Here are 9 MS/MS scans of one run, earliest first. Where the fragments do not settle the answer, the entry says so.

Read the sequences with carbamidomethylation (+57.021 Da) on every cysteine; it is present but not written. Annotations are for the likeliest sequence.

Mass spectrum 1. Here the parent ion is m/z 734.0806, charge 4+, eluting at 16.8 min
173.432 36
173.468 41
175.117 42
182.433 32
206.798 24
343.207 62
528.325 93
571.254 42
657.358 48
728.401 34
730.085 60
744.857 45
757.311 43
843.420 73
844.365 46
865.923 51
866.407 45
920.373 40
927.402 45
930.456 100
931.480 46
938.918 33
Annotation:
175.117 y_1 +R
343.207 y_3 +PA
528.325 y_5 +GK
657.358 y_6 +E
728.401 y_7 +A
843.420 y_8 +D
930.456 y_9 +S
744.857 y_14++
865.923 y_17++ +GGK
571.254 b_5
757.311 b_7 +EG
Proposed sequence: [+42.0106]-GRAEDEGSTEEGGKADEDKSDAEGKPAR, 0.90
Protein match: Transcription elongation factor A protein-like 5 (Tceal5, Q8CCT4)

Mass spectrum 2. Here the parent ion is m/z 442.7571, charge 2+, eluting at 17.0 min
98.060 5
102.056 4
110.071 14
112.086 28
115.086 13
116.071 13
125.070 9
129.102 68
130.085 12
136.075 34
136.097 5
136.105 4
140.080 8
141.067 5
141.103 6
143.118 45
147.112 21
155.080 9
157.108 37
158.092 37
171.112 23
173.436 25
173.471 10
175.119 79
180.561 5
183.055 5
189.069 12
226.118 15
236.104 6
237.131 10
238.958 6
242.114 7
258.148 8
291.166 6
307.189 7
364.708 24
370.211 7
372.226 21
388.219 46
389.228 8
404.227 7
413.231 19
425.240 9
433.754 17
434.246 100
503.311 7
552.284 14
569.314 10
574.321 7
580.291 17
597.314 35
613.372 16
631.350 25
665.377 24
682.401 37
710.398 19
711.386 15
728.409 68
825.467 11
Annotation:
175.119 y_1 +R
631.350 y_7
728.409 y_8 +P
364.708 y_8++
597.314 b_7
710.398 b_8 +L
157.108 y_1-H2O
158.092 y_1-NH3
711.386 y_8-NH3
580.291 b_7-NH3
682.401 a_8
433.754 parent-H2O++
434.246 parent-NH3++
226.118 internal-PGA
112.086 Imm-R-NH3
Proposed sequence: RPGATGGLR, 0.85
Protein match: Transmembrane protein 229A (Tmem229a, B9EJI9)

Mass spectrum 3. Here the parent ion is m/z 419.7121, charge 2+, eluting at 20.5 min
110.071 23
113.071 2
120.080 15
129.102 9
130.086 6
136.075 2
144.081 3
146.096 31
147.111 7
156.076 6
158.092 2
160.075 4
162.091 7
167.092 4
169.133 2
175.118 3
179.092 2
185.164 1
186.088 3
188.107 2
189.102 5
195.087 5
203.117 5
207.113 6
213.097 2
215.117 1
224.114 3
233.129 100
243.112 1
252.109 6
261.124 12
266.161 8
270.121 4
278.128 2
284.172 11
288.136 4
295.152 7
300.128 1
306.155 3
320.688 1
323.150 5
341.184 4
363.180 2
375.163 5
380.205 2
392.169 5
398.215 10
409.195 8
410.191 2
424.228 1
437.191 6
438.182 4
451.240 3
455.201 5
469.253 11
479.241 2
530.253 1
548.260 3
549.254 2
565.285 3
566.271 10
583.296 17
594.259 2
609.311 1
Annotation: no ion series assigned
Proposed sequence: no peptide assigned

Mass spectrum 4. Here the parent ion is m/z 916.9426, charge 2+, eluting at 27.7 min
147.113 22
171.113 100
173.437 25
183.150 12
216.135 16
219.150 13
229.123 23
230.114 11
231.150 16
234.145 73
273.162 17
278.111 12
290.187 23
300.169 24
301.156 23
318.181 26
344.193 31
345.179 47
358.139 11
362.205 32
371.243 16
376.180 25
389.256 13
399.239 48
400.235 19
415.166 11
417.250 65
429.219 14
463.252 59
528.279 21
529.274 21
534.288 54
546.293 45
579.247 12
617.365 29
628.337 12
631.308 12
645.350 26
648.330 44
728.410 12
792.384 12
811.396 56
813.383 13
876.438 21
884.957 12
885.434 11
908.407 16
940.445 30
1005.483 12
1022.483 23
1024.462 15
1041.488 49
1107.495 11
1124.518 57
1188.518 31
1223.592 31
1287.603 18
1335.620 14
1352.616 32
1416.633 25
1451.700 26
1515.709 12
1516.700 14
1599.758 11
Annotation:
147.113 y_1 +K
234.145 y_2 +S
362.205 y_3 +Q
463.252 y_4 +T
534.288 y_5 +A
648.330 y_6 +N
811.396 y_7 +Y
940.445 y_8 +E
1041.488 y_9 +T
1188.518 y_10 +M[+15.9949]
1287.603 y_11 +V
1416.633 y_12 +E
1515.709 y_13 +V
171.113 b_1 +[+42.0106]-K
318.181 b_2 +F
417.250 b_3 +V
546.293 b_4 +E
792.384 b_6 +VM[+15.9949]
1022.483 b_8 +TE
1599.758 b_13
216.135 y_2-H2O
344.193 y_3-H2O
345.179 y_3-NH3
631.308 y_6-NH3
1024.462 y_9-NH3
1124.518 y_10-CH4SO
1223.592 y_11-CH4SO
1451.700 y_13-CH4SO
300.169 b_2-H2O
301.156 b_2-NH3
399.239 b_3-H2O
528.279 b_4-H2O
529.274 b_4-NH3
628.337 b_5-NH3
1352.616 b_11-H2O
290.187 a_2
389.256 a_3
230.114 internal-TQ
278.111 internal-YN
1516.700 y_13 isotope
Proposed sequence: [+42.0106]-KFVEVM[+15.9949]TEYNATQSK, 0.99
Protein match: Syntaxin-1B (Stx1b, P61264)

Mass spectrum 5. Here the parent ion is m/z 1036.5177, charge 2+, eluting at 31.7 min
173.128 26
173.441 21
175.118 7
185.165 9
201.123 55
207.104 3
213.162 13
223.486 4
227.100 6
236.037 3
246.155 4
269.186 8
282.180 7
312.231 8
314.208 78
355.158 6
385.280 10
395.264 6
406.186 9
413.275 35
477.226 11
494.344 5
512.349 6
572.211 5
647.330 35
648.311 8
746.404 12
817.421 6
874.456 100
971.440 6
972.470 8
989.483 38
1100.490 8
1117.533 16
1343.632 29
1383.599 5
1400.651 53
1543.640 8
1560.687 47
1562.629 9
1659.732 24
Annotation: no ion series assigned
Proposed sequence: not identified

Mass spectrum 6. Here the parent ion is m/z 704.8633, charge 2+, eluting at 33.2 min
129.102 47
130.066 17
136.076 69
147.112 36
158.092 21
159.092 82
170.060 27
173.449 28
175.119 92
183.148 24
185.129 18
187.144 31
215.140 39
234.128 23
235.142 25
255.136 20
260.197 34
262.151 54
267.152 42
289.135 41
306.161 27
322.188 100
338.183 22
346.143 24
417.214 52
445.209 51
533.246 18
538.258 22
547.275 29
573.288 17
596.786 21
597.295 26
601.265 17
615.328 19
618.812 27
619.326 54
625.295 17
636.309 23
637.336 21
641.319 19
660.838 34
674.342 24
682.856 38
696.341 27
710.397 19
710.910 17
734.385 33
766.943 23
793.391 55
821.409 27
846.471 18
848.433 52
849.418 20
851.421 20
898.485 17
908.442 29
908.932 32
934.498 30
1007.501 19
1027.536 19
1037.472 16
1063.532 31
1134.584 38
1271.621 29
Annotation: no ion series assigned
Proposed sequence: no reliable match

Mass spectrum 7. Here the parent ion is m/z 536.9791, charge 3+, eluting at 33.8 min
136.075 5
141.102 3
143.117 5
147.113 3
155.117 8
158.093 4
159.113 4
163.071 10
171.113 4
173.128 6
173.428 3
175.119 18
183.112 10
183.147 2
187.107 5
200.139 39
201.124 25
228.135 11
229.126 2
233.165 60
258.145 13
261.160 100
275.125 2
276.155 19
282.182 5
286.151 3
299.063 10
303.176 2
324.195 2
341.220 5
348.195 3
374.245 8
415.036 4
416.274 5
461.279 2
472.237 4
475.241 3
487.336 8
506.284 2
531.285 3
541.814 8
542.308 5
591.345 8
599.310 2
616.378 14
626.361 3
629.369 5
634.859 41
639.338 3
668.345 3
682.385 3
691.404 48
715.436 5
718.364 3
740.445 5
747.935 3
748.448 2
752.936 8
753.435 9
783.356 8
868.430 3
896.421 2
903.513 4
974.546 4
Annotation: no ion series assigned
Proposed sequence: none found

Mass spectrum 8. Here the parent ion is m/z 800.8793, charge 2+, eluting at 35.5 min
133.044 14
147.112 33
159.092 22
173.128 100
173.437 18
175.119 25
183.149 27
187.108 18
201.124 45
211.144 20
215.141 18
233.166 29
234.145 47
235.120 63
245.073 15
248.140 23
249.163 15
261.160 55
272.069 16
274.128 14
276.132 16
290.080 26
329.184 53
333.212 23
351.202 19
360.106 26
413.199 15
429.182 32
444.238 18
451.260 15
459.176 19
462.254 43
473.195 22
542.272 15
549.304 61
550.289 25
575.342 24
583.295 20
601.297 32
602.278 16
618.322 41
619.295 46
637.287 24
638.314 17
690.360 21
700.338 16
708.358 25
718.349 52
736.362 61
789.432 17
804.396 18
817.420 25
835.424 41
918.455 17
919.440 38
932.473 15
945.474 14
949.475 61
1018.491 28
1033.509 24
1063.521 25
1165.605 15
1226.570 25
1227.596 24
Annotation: no ion series assigned
Proposed sequence: none found

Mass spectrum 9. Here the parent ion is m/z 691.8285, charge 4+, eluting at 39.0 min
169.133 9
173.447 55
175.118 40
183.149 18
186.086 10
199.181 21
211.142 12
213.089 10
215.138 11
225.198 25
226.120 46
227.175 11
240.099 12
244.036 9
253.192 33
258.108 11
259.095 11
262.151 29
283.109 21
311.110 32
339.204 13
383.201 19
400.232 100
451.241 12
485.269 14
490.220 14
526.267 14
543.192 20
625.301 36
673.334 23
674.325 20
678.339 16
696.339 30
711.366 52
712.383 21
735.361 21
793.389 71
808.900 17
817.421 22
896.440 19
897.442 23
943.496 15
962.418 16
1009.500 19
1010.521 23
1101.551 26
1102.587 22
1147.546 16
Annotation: no ion series assigned
Proposed sequence: not identified

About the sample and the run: The sample was obtained from Mus musculus. Protease: trypsin. These are HCD spectra acquired on Orbitrap Fusion.